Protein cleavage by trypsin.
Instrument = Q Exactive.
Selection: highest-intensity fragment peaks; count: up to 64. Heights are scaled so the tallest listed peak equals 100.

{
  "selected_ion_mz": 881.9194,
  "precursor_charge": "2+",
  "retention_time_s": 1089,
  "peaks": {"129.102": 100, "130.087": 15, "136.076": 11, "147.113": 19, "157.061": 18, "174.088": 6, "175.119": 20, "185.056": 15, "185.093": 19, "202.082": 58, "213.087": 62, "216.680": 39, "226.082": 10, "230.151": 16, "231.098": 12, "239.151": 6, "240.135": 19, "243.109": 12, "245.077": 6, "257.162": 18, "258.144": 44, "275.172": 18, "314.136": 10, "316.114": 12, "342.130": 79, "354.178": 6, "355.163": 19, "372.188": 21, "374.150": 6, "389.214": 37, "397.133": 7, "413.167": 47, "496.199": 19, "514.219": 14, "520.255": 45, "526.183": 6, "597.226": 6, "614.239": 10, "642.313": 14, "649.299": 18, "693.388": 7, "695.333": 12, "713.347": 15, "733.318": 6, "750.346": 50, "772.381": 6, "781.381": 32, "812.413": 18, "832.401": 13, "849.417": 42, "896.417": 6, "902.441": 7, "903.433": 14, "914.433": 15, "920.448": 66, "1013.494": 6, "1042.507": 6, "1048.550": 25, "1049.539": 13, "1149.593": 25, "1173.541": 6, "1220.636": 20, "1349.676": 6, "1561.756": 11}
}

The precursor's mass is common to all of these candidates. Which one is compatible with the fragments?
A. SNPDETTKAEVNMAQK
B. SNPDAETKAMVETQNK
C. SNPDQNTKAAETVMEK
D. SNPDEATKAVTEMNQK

(D)
The b and y ions that match come to 7 for A, 12 for B, 5 for C and 18 for D.

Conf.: 99%
Interpreted peaks:
147.113 → y1
275.172 → y2
389.214 → y3
520.255 → y4
649.299 → y5
750.346 → y6
849.417 → y7
920.448 → y8
1048.550 → y9
1149.593 → y10
1220.636 → y11
1349.676 → y12
1561.756 → y14
781.381 → y14++
202.082 → b2
614.239 → b6
914.433 → b9
1013.494 → b10
129.102 → y1-H2O
130.087 → y1-NH3
257.162 → y2-H2O
258.144 → y2-NH3
372.188 → y3-NH3
733.318 → y6-NH3
902.441 → y8-H2O
903.433 → y8-NH3
772.381 → y14-H2O++
185.056 → b2-NH3
397.133 → b4-NH3
526.183 → b5-NH3
896.417 → b9-H2O
174.088 → a2
185.093 → PD-CO internal
213.087 → PD internal
230.151 → TK internal
231.098 → TE internal
243.109 → NQ internal
245.077 → DE internal
316.114 → DEA internal
342.130 → PDE internal
374.150 → MNQ internal
413.167 → PDEA internal
514.219 → PDEAT internal
642.313 → PDEATK internal